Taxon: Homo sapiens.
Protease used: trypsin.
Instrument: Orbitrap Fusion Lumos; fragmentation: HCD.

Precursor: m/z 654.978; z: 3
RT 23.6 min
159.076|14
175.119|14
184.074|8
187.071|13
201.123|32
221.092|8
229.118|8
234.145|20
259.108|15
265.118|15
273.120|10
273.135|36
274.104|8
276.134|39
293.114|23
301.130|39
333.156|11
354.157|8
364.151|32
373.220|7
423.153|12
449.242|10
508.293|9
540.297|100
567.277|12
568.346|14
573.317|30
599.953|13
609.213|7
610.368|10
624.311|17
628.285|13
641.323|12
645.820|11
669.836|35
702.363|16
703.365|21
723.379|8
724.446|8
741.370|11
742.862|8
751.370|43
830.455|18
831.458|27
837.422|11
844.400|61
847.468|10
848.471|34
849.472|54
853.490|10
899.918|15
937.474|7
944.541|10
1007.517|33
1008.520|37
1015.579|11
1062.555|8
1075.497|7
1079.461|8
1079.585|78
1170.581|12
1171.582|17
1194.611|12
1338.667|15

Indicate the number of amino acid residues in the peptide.
Peptide length = 17 residues.

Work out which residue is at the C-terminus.
Lysine (K).

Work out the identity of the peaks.
568.346 y5
724.446 y6 +R
853.490 y7 +E
1079.585 y9 +PE
540.297 y9²⁺
1194.611 y10 +D
641.323 y11²⁺ +S
1338.667 y12 +G
669.836 y12²⁺
751.370 y13²⁺ +Y
844.400 y15²⁺ +GE
276.134 b2 +FQ
333.156 b3 +G
1062.555 y9-NH3
742.862 y13-NH3²⁺
259.108 b2-NH3
423.153 internal YGSD

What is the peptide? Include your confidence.
FQGEYGSDPEERPPNLK (0.99)